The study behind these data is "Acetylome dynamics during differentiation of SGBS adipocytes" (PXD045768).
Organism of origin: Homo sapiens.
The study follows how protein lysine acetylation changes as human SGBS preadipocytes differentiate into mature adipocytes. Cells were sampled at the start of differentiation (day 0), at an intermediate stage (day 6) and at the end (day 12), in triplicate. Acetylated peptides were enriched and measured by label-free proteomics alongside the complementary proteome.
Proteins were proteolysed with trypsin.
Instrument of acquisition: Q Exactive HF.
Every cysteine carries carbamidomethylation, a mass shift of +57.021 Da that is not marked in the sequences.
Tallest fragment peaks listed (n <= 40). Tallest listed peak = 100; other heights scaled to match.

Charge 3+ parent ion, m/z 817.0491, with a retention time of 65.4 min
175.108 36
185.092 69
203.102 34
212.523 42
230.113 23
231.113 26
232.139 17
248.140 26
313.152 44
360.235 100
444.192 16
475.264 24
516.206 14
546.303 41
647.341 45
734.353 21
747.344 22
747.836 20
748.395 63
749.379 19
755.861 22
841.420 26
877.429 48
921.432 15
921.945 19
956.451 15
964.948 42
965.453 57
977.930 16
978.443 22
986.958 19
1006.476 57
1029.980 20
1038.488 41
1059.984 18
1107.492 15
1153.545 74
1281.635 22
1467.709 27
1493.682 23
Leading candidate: unidentified
Precursor neutral mass: 2448.125 Da